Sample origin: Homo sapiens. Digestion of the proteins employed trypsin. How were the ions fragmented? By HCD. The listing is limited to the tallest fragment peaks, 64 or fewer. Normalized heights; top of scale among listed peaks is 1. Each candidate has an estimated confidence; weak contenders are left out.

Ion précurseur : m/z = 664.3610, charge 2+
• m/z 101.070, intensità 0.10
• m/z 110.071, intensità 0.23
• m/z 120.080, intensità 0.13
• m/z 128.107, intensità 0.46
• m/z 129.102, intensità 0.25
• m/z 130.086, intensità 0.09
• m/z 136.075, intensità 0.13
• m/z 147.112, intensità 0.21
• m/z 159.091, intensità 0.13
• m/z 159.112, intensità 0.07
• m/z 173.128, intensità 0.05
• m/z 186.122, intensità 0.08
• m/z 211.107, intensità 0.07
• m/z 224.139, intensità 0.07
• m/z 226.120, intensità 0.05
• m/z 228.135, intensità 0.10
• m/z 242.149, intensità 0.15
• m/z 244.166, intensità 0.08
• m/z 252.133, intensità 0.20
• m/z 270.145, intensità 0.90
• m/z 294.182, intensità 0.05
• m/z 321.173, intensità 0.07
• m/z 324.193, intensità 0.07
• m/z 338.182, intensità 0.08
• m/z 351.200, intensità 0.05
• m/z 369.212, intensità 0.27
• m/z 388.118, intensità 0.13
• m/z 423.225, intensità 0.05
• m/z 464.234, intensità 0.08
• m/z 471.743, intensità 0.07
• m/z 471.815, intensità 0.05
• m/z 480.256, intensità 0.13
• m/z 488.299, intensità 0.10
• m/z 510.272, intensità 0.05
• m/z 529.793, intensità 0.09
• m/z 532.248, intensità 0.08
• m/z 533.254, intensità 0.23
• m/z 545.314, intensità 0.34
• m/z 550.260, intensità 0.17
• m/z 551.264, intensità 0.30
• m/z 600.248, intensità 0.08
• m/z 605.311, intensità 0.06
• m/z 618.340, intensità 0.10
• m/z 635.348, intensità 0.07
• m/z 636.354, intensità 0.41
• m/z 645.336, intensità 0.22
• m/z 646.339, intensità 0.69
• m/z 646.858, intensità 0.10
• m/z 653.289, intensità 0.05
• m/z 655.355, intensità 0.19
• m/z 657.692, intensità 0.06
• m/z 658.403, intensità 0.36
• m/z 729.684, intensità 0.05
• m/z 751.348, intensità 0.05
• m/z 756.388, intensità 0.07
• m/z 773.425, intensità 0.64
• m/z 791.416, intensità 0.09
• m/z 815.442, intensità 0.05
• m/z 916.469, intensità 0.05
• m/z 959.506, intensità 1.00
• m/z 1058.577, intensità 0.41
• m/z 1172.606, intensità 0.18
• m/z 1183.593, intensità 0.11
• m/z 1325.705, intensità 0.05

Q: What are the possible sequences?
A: [Acetyl]-LNVWDIGGQRK [0.99]

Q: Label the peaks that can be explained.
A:
Q immonium: 101.070
a1: 128.107
y1-H2O: 129.102
y1-NH3: 130.086
y1: 147.112
W immonium: 159.091
internal IGG: 228.135
a2: 242.149
b2-H2O: 252.133
b2: 270.145
b3-H2O: 351.200
b3: 369.212
y8-NH3^2: 471.743
y8^2: 480.256
y4: 488.299
y9^2: 529.793
y5: 545.314
b5-NH3: 653.289
prec-H2O^2: 655.355
y6: 658.403
y7-NH3: 756.388
y7: 773.425
y8: 959.506
y9: 1058.577
y10: 1172.606

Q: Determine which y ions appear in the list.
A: y1, y4, y5, y6, y7, y8, y9 and y10.